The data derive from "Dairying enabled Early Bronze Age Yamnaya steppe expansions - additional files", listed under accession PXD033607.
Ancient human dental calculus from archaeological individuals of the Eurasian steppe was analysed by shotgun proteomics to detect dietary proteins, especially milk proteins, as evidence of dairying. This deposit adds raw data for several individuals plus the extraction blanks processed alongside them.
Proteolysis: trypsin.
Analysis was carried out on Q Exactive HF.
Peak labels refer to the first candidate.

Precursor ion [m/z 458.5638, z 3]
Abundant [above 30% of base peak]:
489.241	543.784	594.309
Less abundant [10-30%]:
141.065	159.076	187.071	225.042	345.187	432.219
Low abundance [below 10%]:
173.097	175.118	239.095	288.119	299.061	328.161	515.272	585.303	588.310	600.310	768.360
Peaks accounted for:
* 159.076 = a(2)
* 173.097 = y(3)^2+
* 175.118 = y(1)
* 187.071 = b(2)
* 288.119 = b(3)
* 328.161 = y(3)-17
* 345.187 = y(3)
* 432.219 = y(4)
* 489.241 = y(5)
* 515.272 = y(10)^2+
* 543.784 = y(11)^2+
* 585.303 = y(12)-18^2+
* 588.310 = y(6)
* 594.309 = y(12)^2+
* 768.360 = b(8)-18
Best candidate: GETGLRGDVGSP[Oxidation]GR
Assignment confidence: 0.75
Also possible: -
Observed mass: 1372.670 Da